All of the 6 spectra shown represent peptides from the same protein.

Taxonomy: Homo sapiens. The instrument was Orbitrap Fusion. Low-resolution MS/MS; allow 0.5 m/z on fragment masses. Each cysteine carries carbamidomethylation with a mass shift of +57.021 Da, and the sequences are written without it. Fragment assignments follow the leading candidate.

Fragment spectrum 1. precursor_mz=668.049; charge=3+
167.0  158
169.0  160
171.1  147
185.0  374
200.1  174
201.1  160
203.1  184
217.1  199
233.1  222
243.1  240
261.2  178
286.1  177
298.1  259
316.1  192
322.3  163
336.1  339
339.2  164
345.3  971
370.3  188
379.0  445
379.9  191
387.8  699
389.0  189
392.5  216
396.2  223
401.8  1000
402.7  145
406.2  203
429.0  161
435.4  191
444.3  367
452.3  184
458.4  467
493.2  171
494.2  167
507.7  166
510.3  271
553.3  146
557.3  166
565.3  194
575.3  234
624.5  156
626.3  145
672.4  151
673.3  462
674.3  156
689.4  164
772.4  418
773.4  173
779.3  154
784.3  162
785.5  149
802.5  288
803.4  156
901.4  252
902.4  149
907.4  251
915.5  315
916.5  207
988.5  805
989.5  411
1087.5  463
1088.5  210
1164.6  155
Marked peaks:
b9+++	339.2
b6++	345.3
y3	396.2
b7++	401.8
b12+++	444.3
b8++	458.4
y4-NH3	493.2
b9++	507.7
y4	510.3
b5-H2O	557.3
b5	575.3
y5	673.3
y5 isotope	674.3
b6	689.4
y6	772.4
y6 isotope	773.4
b7	802.5
b7 isotope	803.4
y7	901.4
y7 isotope	902.4
b8	915.5
b8 isotope	916.5
y8	988.5
y8 isotope	989.5
y9	1087.5
y9 isotope	1088.5
First choice: K[+8.0142]TLSHNLLVSEVYNQLK[+8.0142]
Match probability: 99%
Lower-ranked matches: -

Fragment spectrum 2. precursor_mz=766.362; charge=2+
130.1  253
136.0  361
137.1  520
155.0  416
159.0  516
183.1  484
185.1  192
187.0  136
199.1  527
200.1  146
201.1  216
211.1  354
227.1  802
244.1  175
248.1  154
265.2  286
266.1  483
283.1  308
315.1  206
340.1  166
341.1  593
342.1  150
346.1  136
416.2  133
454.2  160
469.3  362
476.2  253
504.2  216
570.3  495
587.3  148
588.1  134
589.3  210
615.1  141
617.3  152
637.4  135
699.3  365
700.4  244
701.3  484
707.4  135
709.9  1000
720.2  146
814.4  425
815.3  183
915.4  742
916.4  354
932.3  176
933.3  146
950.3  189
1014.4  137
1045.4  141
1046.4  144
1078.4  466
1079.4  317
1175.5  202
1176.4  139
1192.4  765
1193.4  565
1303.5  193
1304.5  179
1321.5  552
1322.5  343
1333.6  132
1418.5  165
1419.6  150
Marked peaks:
imm(Y)	136.0
y1-H2O	137.1
y1	155.0
imm(W)	159.0
a2	183.1
b2	211.1
y2-H2O	265.2
y2-NH3	266.1
y2	283.1
b3	340.1
b4	454.2
y3	469.3
y4	570.3
a5	589.3
b5	617.3
y5	699.3
y11++	709.9
y6	814.4
y7	915.4
y7 isotope	916.4
b9-H2O	1045.4
b9-NH3	1046.4
y8	1078.4
y8 isotope	1079.4
y9-NH3	1175.5
y9-NH3 isotope	1176.4
y9	1192.4
y9 isotope	1193.4
y10-H2O	1303.5
y10	1321.5
y10 isotope	1322.5
y11	1418.5
y11 isotope	1419.6
First choice: LPENYTDETWQK[+8.0142]
Match probability: 99%
Lower-ranked matches: -

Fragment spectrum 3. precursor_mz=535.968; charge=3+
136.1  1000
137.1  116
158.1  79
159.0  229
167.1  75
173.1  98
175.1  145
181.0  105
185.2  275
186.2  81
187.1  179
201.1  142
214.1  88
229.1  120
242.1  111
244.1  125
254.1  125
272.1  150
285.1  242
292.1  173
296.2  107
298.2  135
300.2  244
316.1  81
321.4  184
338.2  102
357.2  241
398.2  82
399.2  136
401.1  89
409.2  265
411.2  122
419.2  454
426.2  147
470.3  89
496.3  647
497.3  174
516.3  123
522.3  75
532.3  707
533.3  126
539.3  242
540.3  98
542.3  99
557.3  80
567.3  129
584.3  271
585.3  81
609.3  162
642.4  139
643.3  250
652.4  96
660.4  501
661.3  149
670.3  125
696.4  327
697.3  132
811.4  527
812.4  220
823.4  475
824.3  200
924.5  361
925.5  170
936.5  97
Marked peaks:
imm(Y)	136.1
y1-H2O	167.1
y1	185.2
a2	214.1
b2	242.1
y2-H2O	254.1
y2	272.1
b3	357.2
y3	419.2
b4	470.3
y4	532.3
y4 isotope	533.3
b5-H2O	539.3
b5	557.3
y5-H2O	642.4
y5-NH3	643.3
y5	660.4
y5 isotope	661.3
b6	670.3
y6	823.4
y6 isotope	824.3
y7	936.5
First choice: IQDLSLLYQLFSR[+10.0083]
Match probability: 99%
Lower-ranked matches: -

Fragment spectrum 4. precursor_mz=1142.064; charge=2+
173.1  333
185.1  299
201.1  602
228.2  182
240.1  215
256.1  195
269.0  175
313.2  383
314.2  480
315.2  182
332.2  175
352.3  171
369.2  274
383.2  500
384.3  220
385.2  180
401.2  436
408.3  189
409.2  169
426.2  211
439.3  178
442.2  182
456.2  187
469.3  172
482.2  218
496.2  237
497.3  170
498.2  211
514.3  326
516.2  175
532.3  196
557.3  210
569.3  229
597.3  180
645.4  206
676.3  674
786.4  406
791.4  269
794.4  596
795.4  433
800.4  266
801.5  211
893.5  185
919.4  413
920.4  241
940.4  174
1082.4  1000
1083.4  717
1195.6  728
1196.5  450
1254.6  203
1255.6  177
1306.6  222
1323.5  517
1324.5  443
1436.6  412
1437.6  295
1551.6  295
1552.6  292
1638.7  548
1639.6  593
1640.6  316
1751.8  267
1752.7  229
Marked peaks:
a2	173.1
y1	185.1
b2	201.1
y2	313.2
b3	314.2
b4-H2O	383.2
b4	401.2
y3	442.2
b5-H2O	514.3
b5	532.3
b6	645.4
y5	676.3
y6	791.4
y7	919.4
y7 isotope	920.4
y8	1082.4
y8 isotope	1083.4
y9	1195.6
y9 isotope	1196.5
y10-NH3	1306.6
y10	1323.5
y10 isotope	1324.5
y11	1436.6
y11 isotope	1437.6
y12	1551.6
y12 isotope	1552.6
y13	1638.7
y13 isotope	1639.6
y14	1751.8
y14 isotope	1752.7
First choice: SLLSMLSDLQIYQDSFEQR[+10.0083]
Match probability: 99%
Lower-ranked matches: -

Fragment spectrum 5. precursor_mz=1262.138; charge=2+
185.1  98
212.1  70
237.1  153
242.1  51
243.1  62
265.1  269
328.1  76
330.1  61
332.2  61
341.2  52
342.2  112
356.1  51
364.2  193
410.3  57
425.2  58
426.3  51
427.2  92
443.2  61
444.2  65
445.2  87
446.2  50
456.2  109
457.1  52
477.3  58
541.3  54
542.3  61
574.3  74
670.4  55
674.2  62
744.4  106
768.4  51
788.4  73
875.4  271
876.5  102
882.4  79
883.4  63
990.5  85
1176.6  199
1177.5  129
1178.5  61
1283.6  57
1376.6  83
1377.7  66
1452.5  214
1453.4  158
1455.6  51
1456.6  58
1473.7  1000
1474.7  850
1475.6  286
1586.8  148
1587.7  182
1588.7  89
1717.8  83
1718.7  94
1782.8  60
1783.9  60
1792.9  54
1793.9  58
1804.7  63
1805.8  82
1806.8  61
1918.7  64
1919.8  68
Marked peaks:
y1	185.1
a2	237.1
b2	265.1
y2	332.2
b3	364.2
y3-H2O	427.2
y3	445.2
b4	477.3
y4	574.3
y5-NH3	670.4
y6	744.4
b7-H2O	788.4
y7	875.4
y7 isotope	876.5
y8	990.5
y9	1176.6
y9 isotope	1177.5
y11	1376.6
y11 isotope	1377.7
y12-H2O	1455.6
y12	1473.7
y12 isotope	1474.7
y13	1586.8
y13 isotope	1587.7
y14	1717.8
y14 isotope	1718.7
First choice: TYVLQNSMLPSIWDMGLELFR[+10.0083]
Match probability: 99%
Lower-ranked matches: -

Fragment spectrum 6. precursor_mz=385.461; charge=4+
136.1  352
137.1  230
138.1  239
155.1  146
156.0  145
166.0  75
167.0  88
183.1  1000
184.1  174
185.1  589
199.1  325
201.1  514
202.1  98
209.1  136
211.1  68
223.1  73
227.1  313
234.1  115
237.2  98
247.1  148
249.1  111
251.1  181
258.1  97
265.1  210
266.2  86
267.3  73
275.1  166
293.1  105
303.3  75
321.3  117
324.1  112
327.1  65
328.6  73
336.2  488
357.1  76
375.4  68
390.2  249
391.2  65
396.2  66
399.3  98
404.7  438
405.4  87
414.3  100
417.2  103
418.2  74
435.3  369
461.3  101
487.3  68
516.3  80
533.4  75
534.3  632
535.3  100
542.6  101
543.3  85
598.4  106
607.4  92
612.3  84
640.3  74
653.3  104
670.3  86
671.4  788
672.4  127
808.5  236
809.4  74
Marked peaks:
imm(Y)	136.1
y1	185.1
a2	201.1
b2-H2O	211.1
y2-H2O	303.3
y2	321.3
y5++ or b8+++	336.2
y6++	404.7
y3-H2O	417.2
y3	435.3
y7++	461.3
y4-H2O	516.3
y4	534.3
y4 isotope	535.3
y9++	607.4
y5	671.4
y5 isotope	672.4
y6	808.5
y6 isotope	809.4
First choice: EVPEYLHHVNK[+8.0142]R[+10.0083]
Match probability: 99%
Lower-ranked matches: -

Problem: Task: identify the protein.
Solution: Cullin-4B (CUL4B, Q13620).

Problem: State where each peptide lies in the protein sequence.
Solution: LPENYTDETWQK (208-219), TYVLQNSMLPSIWDMGLELFR (313-333), SLLSMLSDLQIYQDSFEQR (370-388), EVPEYLHHVNKR (409-420), IQDLSLLYQLFSR (470-482), KTLSHNLLVSEVYNQLK (862-878).

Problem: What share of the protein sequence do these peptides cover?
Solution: A total of 94 of 913 residues (10%).